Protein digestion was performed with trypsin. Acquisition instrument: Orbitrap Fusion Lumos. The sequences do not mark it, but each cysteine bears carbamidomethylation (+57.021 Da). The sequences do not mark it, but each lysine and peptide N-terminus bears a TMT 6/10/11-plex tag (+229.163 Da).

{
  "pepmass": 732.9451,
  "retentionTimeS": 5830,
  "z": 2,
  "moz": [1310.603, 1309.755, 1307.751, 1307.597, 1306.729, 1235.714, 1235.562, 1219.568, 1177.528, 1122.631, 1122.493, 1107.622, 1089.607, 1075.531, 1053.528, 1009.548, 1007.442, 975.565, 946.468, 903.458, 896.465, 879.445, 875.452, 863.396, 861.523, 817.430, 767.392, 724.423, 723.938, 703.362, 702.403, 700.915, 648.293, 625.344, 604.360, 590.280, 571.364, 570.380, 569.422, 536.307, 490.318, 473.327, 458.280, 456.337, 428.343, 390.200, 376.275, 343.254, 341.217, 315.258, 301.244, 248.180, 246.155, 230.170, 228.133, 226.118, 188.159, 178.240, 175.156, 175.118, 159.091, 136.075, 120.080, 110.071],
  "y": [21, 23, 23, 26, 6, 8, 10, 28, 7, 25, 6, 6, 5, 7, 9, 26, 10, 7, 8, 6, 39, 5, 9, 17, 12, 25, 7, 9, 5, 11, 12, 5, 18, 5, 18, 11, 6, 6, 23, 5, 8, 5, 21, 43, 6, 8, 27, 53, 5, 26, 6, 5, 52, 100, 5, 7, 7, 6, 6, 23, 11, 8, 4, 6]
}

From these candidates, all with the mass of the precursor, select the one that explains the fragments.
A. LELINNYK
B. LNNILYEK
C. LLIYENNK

C, that is, LLIYENNK. b and y ions matched in the spectrum: 4 for A, 4 for B and 12 for C.

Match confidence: near certain, 99%
Assignments: Imm-Y = 136.075; tag ion = 230.170; a_1 = 315.258; b_1 = 343.254; y_1 = 376.275; a_2 = 428.343; b_2 = 456.337; y_2 = 490.318; b_3 = 569.422; y_3 = 604.360; p-H2O++ = 723.938; p-NH3++ = 724.423; b_5 = 861.523; y_5-NH3 = 879.445; y_5 = 896.465; b_6 = 975.565; y_6 = 1009.548; b_7 = 1089.607; y_7 = 1122.631